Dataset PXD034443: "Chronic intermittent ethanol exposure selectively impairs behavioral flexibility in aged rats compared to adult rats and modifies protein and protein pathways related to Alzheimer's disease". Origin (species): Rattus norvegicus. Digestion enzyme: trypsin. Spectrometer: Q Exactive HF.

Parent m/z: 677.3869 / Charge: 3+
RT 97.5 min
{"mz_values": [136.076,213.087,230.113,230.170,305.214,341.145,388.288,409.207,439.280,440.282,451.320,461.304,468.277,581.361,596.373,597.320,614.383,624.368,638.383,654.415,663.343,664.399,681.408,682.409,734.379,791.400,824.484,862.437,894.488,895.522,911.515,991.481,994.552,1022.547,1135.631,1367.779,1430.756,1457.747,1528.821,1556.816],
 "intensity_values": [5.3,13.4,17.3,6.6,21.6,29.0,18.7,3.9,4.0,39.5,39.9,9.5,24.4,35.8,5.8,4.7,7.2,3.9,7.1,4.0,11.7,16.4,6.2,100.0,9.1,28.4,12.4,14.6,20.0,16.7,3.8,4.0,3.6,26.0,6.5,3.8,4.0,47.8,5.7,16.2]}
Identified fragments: 136.076 = imm. Y, 213.087 = int. PD, 305.214 = intact tag, 341.145 = int. PDQ, 440.282 = a1, 451.320 = y1, 468.277 = b1, 581.361 = b2, 596.373 = y2-H2O, 614.383 = y2, 654.415 = a3, 664.399 = b3-H2O, 682.409 = b3, 824.484 = y4, 894.488 = b5, 895.522 = y5, 994.552 = a6, 1022.547 = b6, 1135.631 = b7
Top candidate: (tmtpro)-YITPDQLAD(-h2o)LYK(tmtpro)
Posterior probability: 85%
Close rivals: something else (15%)
Modifications: a TMTpro tag on the N-terminus, dehydration on D9 and a TMTpro tag on K12 | Calculated monoisotopic mass: 2029.1381 Da | Share of listed intensity explained: 65% | Cleavages seen: 9 of 11 | Precursor neutral mass: 2029.139 Da | Stretches of unproven order: P4-D5, D9-L10